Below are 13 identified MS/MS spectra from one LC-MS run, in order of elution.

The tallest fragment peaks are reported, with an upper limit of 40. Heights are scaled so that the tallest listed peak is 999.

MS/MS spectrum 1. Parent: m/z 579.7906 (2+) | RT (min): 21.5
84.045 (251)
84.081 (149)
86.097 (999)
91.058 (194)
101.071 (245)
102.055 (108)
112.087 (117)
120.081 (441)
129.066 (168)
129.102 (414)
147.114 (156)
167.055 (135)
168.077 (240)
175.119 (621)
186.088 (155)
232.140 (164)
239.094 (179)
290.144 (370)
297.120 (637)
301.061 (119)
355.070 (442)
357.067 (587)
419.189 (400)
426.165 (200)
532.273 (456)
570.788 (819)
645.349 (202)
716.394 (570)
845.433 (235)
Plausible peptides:
  QGQEALLEDR (very strong)
Protein's organism: Caulobacter vibrioides
Fragment assignments: {"84.045": "Imm-E-H2O", "86.097": "Imm-L/I", "101.071": "a1", "102.055": "Imm-E", "112.087": "Imm-R-NH3", "168.077": "b2-H2O", "175.119": "y1", "186.088": "b2", "290.144": "y2", "297.120": "b3-NH3", "419.189": "y3", "426.165": "b4-NH3", "532.273": "y4", "570.788": "precursor-H2O²⁺", "645.349": "y5", "716.394": "y6", "845.433": "y7"}

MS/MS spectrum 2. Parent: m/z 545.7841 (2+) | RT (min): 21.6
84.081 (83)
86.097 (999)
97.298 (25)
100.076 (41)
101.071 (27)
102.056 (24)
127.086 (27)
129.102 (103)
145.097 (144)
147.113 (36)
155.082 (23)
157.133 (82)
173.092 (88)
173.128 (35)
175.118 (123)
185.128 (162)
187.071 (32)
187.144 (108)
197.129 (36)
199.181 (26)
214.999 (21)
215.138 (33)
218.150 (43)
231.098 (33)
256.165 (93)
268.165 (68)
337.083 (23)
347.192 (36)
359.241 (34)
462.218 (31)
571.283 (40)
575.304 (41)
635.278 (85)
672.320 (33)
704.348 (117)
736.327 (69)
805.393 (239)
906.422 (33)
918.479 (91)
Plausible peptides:
  ATITEIDEAK (very strong)
Protein's organism: Caulobacter vibrioides
Fragment assignments: {"84.081": "Imm-K-NH3", "86.097": "Imm-L/I", "102.056": "Imm-E", "129.102": "y1-H2O", "145.097": "a2", "147.113": "y1", "155.082": "b2-H2O", "173.092": "b2", "187.144": "internal-TI-CO", "197.129": "internal-TI-H2O", "215.138": "internal-TI", "218.150": "y2", "231.098": "internal-TE", "268.165": "b3-H2O", "347.192": "y3", "462.218": "y4", "575.304": "y5", "704.348": "y6", "805.393": "y7", "918.479": "y8"}

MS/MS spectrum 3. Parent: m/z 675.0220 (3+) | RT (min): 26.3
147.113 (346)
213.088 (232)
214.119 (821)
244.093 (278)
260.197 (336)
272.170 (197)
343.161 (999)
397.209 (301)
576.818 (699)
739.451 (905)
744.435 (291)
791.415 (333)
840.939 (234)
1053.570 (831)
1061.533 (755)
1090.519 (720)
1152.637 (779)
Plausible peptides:
  VNEVEGSGVVGEQPELKPR (strong)
Protein's organism: Caulobacter vibrioides
Fragment assignments: {"214.119": "b2", "244.093": "internal-NE", "272.170": "y2", "343.161": "b3", "576.818": "y10²⁺", "739.451": "y6", "791.415": "y15²⁺", "840.939": "y16²⁺", "1053.570": "y9", "1152.637": "y10"}

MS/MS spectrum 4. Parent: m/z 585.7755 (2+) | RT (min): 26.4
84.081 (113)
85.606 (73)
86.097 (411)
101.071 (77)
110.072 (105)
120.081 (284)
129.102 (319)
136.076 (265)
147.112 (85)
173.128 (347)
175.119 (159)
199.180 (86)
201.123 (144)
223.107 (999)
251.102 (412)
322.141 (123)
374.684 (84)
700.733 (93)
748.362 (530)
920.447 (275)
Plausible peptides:
  SYATPEEFAR (strong)
Protein's organism: Caulobacter vibrioides
Fragment assignments: {"120.081": "Imm-F", "136.076": "Imm-Y", "175.119": "y1", "223.107": "a2", "251.102": "b2", "322.141": "b3", "374.684": "y6²⁺", "748.362": "y6", "920.447": "y8"}

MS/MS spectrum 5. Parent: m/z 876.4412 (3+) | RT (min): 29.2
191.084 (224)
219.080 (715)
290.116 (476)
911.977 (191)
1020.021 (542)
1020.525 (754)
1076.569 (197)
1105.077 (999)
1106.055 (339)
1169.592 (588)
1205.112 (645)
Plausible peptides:
  M[Oxidation]AAEGLTDNAAWKAERPGQQTIPR (strong)
Protein's organism: Caulobacter vibrioides
Fragment assignments: {"191.084": "a2", "219.080": "b2", "290.116": "b3", "911.977": "y16²⁺", "1020.021": "y18²⁺", "1020.525": "y18²⁺ 13C", "1076.569": "y19²⁺", "1105.077": "y20²⁺", "1169.592": "y21²⁺", "1205.112": "y22²⁺"}

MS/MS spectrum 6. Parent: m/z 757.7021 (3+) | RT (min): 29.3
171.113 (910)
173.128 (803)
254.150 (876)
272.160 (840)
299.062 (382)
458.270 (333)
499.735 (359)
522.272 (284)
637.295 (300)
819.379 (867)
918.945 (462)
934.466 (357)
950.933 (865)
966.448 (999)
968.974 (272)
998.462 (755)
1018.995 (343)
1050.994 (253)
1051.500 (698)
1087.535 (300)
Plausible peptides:
  GITVSESRQEVSPTYDSLM[Oxidation]R (strong)
Protein's organism: Caulobacter vibrioides
Fragment assignments: {"171.113": "b2", "254.150": "b3-H2O", "272.160": "b3", "458.270": "y4-CH4SO", "499.735": "y8²⁺", "522.272": "y4", "637.295": "y5", "918.945": "b17²⁺", "934.466": "y8-CH4SO", "950.933": "y16²⁺", "998.462": "y8", "1018.995": "y18-CH4SO²⁺", "1050.994": "y18²⁺", "1087.535": "b10"}

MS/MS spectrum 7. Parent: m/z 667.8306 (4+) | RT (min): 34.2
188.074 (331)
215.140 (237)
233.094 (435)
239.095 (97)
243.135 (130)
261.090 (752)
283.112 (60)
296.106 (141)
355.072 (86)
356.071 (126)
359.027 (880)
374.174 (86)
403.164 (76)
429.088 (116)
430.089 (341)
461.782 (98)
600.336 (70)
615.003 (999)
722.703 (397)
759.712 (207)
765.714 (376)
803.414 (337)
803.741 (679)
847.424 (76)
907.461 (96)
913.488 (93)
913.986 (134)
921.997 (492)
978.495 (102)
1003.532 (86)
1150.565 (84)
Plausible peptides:
  MELEC[Carbamidomethyl]YPTENRPPEIVPGRPQR (strong)
Protein's organism: Caulobacter vibrioides
Fragment assignments: {"215.140": "internal-EL-CO", "233.094": "a2", "243.135": "internal-EL", "261.090": "b2", "374.174": "b3", "403.164": "internal-LEC[Carbamidomethyl]", "461.782": "y8²⁺", "615.003": "y16³⁺", "722.703": "y18³⁺", "765.714": "y19³⁺", "803.414": "y20³⁺", "803.741": "y20³⁺ 13C", "913.488": "y16-NH3²⁺", "913.986": "y16-NH3²⁺ 13C", "921.997": "y16²⁺", "1003.532": "y17²⁺"}

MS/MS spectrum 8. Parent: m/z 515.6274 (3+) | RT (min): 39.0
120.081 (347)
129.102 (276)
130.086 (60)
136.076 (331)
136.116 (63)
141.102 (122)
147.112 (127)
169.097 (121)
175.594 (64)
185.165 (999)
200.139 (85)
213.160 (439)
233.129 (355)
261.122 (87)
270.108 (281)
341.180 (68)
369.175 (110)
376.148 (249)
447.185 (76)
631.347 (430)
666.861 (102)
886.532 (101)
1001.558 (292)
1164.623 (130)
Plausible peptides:
  VIAPYDAADAKGLLK (strong)
Protein's organism: Caulobacter vibrioides
Fragment assignments: {"129.102": "y1-H2O", "130.086": "y1-NH3", "136.076": "Imm-Y", "141.102": "internal-AP-CO", "147.112": "y1", "169.097": "internal-AP", "185.165": "a2", "200.139": "internal-AK", "213.160": "b2", "233.129": "internal-PY-CO", "261.122": "internal-PY", "376.148": "internal-PYD", "447.185": "internal-APYD", "631.347": "y12²⁺", "666.861": "y13²⁺", "886.532": "y9", "1001.558": "y10", "1164.623": "y11"}

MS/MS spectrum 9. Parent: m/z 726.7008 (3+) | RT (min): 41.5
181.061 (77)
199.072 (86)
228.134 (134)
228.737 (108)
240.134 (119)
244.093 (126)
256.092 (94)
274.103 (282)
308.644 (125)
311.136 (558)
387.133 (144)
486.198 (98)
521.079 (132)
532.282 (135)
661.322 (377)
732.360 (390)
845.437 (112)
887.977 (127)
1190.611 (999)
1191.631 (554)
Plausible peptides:
  ESGMVINEKPFTIAEAQSAR (strong)
Protein's organism: Caulobacter vibrioides
Fragment assignments: {"199.072": "b2-H2O", "228.134": "internal-IN", "244.093": "internal-NE", "256.092": "b3-H2O", "274.103": "b3", "387.133": "b4-H2O", "486.198": "b5-H2O", "532.282": "y5", "661.322": "y6", "732.360": "y7", "845.437": "y8", "1190.611": "y11"}

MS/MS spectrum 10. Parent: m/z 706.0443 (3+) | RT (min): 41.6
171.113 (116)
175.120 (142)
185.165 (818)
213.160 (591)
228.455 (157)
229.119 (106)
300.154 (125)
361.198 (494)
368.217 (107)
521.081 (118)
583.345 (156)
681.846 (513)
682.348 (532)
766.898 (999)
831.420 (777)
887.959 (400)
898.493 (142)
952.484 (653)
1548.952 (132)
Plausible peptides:
  LVELEGLGGRYPSQLSGGQR (strong)
Protein's organism: Caulobacter vibrioides
Fragment assignments: {"171.113": "internal-GL", "175.120": "y1", "185.165": "a2", "213.160": "b2", "229.119": "internal-VE", "300.154": "internal-LEG", "681.846": "y13²⁺", "682.348": "y13²⁺ 13C", "766.898": "y15²⁺", "831.420": "y16²⁺", "887.959": "y17²⁺", "952.484": "y18²⁺"}

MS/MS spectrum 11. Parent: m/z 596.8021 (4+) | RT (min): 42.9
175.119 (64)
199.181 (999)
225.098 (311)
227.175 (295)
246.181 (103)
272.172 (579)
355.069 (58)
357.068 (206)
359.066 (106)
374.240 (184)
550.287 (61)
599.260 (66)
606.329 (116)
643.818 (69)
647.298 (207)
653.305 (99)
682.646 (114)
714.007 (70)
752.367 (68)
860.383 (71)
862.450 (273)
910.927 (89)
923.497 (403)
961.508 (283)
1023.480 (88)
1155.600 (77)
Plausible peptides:
  ILLSHTDGNFMGHVQQTMGAVK (strong)
Protein's organism: Caulobacter vibrioides
Fragment assignments: {"199.181": "a2", "225.098": "internal-SH", "227.175": "b2", "246.181": "y2", "374.240": "y4", "606.329": "y6", "643.818": "b12²⁺", "653.305": "y18³⁺", "862.450": "y8", "910.927": "y17²⁺", "961.508": "y9", "1155.600": "y11"}

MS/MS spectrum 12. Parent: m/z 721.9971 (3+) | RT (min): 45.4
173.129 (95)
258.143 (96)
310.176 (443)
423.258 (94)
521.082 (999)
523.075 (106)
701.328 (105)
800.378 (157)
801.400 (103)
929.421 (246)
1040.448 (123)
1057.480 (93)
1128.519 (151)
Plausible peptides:
  LSGMTGTASTEAQEFDDIYK (strong)
Protein's organism: Caulobacter vibrioides
Fragment assignments: {"173.129": "a2", "258.143": "b3", "310.176": "y2", "423.258": "y3", "701.328": "b8-H2O", "800.378": "y6", "929.421": "y7", "1040.448": "y8-NH3", "1057.480": "y8", "1128.519": "y9"}

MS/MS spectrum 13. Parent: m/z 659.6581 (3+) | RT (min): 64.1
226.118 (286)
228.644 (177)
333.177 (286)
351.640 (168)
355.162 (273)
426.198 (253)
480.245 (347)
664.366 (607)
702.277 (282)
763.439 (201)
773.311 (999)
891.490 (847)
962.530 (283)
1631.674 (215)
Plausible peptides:
  EM[Oxidation]APQEAIEAGAVALFGEK (strong)
Protein's organism: Caulobacter vibrioides
Fragment assignments: {"226.118": "internal-PQ", "333.177": "y3", "355.162": "internal-PQE", "426.198": "internal-APQE", "480.245": "y4", "664.366": "y6", "702.277": "b6", "763.439": "y7", "773.311": "b7", "891.490": "y9", "962.530": "y10"}

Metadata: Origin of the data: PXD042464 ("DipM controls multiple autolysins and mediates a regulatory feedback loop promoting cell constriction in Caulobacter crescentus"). The biological source of the sample is Caulobacter vibrioides. The sample: strain: NA1000 derivative; material: cells; extract: anti-FLAG co-immunoprecipitation after formaldehyde crosslinking. Digestion enzyme: trypsin. Setup: Q Exactive Plus, HCD.